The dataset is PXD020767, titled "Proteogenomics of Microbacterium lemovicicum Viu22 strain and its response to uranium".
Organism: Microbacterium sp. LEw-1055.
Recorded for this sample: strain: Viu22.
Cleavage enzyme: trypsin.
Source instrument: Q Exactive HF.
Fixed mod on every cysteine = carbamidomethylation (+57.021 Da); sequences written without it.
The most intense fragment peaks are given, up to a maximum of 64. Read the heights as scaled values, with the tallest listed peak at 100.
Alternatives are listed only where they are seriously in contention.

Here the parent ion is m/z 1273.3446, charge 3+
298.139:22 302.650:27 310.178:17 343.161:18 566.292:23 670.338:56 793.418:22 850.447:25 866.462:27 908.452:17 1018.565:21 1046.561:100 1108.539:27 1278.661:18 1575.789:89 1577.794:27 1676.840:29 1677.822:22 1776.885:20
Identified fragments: 310.178 is y2 +YK | 566.292 is y5 +NAA | 793.418 is y7 +QV | 908.452 is y8 +D | 1278.661 is y12 | 1575.789 is y15 +PAE | 1676.840 is y16 +T | 850.447 is b8 | 1046.561 is b10 +PV | 1018.565 is a10 | 298.139 is internal PAE | 343.161 is internal VDQ
Shortlist:
- LSGSSYRVPVPTGSIVDLTIVTPAEGLTVDQVNAAYK	90%
Mods: none
Calculated monoisotopic mass: 3817.0149 Da
Explained intensity: 66%
Observed mass: 3817.012 Da
Stretches of unproven order: L1-V8, P9-V10, P11-V21, P23-E25, G26-V29, Q31-V32, N33-A35, Y36-K37